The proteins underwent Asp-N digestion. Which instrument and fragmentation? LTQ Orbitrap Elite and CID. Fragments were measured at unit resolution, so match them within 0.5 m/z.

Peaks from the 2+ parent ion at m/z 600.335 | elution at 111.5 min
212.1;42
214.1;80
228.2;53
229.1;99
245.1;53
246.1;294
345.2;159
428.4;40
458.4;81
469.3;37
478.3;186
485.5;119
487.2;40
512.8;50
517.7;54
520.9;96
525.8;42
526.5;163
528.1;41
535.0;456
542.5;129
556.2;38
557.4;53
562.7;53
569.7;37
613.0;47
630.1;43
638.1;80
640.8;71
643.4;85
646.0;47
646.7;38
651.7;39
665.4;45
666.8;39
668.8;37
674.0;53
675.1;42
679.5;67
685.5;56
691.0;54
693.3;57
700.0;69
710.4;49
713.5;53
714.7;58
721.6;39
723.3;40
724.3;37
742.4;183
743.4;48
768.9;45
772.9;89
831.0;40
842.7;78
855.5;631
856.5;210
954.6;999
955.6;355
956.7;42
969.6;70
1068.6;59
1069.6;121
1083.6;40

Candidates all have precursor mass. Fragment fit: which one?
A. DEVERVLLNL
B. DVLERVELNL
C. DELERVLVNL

(C)

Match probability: 0.99
Peaks accounted for:
m/z 246.1: y2+
m/z 345.2: y3+
m/z 458.4: y4+
m/z 557.4: y5+
m/z 713.5: y6+
m/z 842.7: y7+
m/z 955.6: y8+
m/z 245.1: b2+
m/z 487.2: b4+
m/z 643.4: b5+
m/z 742.4: b6+
m/z 855.5: b7+
m/z 954.6: b8+
m/z 1068.6: b9+
m/z 535.0: b9++
m/z 228.2: y2-H2O+
m/z 229.1: y2-NH3+
m/z 478.3: y8++ or b8++
m/z 743.4: b6+ iso1
m/z 856.5: b7+ iso1
m/z 956.7: y8+ iso1